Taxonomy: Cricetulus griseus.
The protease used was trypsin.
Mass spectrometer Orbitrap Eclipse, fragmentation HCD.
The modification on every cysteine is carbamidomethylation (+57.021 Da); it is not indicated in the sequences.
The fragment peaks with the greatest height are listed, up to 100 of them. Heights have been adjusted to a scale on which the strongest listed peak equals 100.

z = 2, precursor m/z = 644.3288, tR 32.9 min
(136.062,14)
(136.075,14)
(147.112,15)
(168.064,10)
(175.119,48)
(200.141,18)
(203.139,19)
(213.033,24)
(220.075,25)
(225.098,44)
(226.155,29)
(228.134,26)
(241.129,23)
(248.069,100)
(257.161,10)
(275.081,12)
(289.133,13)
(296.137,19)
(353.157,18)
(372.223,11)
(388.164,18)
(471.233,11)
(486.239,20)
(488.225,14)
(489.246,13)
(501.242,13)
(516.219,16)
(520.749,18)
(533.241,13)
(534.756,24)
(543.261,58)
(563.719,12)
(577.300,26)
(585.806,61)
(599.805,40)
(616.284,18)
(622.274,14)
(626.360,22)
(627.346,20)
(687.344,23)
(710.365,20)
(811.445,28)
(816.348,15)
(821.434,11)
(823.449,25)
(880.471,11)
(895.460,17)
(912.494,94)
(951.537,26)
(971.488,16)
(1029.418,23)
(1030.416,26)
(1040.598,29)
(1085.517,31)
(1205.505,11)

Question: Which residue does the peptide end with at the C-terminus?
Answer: That is alanine (A).

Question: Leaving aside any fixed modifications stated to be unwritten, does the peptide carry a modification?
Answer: No modification to report.

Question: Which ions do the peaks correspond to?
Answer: 203.139 (y2), 687.344 (y6), 912.494 (y8), 1040.598 (y9), 248.069 (b2), 811.445 (b7), 971.488 (b8), 486.239 (b8(2+)), 1085.517 (b9), 543.261 (b9(2+)), 599.805 (b10(2+)), 895.460 (y8-NH3), 534.756 (b9-NH3(2+)), 220.075 (a2), 388.164 (int ICN), 710.365 (int PKPICN)

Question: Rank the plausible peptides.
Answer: SCKPKPICNLA 99%

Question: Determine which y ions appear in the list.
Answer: y2, y6, y8 and y9.

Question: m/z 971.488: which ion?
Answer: At m/z 971.488: b8, corresponding to the first 8 residues (SCKPKPIC), charge 1+.